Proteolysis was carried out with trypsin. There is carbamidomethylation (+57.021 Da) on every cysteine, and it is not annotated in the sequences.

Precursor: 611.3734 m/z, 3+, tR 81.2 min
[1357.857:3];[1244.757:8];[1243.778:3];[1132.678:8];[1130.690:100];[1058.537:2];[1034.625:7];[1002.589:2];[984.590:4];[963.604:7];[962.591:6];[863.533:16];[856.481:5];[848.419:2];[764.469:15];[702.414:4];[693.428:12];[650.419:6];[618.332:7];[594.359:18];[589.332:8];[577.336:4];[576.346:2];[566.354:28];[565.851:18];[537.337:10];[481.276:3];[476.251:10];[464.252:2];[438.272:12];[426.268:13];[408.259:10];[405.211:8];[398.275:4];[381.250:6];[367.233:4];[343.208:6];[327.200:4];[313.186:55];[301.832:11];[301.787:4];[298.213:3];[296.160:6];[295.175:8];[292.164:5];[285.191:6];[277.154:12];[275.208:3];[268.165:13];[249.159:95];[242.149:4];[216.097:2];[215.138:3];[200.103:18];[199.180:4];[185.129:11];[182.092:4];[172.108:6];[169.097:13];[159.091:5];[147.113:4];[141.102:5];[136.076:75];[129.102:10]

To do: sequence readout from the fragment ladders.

The precursor ion at m/z 611.3734 carries charge 3+, so its neutral mass is 1831.098 Da.

y ladder as read from the C-terminus, with water plus a proton (19.018) as the base:
y1 147.113: +128.095 = K
y2 275.208: +128.095 = K
y3 438.272: +163.064 = Y
y4 537.337: +99.065 = V
y5 650.419: +113.082 = L/I
y6 764.469: +114.050 = N
y7 863.533: +99.064 = V
y8 962.591: +99.058 = V
y10 1130.690: +168.099 = a gap that fits A + P (order open)
y11 1243.778: +113.088 = L/I
Between the last y ion and the whole peptide (MH+): 588.33 = a gap, left open

b series (read from the N-terminus; start 1.007, a proton):
b2 277.154: +276.147 = a gap that fits L/I + Y (order open)
b3 405.211: +128.057 = Q
b4 476.251: +71.040 = A
b5 589.332: +113.081 = L/I
b6 702.414: +113.082 = L/I

Putting the steps together: (276.147 Da)QALL(168.099 Da)VVNLVYKK. This is not a full sequence. L stands for leucine or isoleucine, which have the same mass.

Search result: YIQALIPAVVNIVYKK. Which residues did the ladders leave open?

276.147 = YI (calculated 276.147)
168.099 = PA (calculated 168.090)
Peptide mass: 1831.097 Da (calculated).

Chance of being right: 99%
Peak labels:
- 129.102: y1-H2O
- 136.076: immonium Y
- 141.102: internal-PA-CO
- 147.113: y1
- 169.097: internal-PA
- 172.108: internal-QA-CO
- 185.129: internal-AL
- 200.103: internal-QA
- 242.149: internal-IQ
- 249.159: a2
- 268.165: internal-PAV
- 275.208: y2
- 277.154: b2
- 292.164: internal-YK
- 298.213: internal-ALI
- 313.186: internal-IQA
- 327.200: internal-VNI
- 367.233: internal-PAVV
- 381.250: internal-IPAV
- 405.211: b3
- 426.268: internal-IQAL
- 438.272: y3
- 476.251: b4
- 481.276: internal-PAVVN
- 537.337: y4
- 565.851: y10 2+
- 589.332: b5
- 594.359: internal-PAVVNI
- 650.419: y5
- 702.414: b6
- 764.469: y6
- 863.533: y7
- 962.591: y8
- 1130.690: y10
- 1243.778: y11